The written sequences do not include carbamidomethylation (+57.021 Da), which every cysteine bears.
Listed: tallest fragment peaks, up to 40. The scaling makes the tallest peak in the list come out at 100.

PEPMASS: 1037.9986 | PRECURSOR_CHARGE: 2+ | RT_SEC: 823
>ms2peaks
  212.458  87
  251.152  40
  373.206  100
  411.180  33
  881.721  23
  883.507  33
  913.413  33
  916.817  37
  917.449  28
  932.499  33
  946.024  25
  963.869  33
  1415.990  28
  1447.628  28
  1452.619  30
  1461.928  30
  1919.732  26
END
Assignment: LHCYQGAEHAHAAQKPEK, tentative
Precursor neutral mass: 2073.983 Da
Explained peaks: 251.152 = b2, 373.206 = y3, 411.180 = b3

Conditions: Sample details: organism: human gut metagenome; material: feces; clinical group: healthy; extract: protein fraction from sequential DNA/RNA/protein extraction, in-gel tryptic digest. Protease for the digest: trypsin. Analysis was carried out on Q Exactive HF.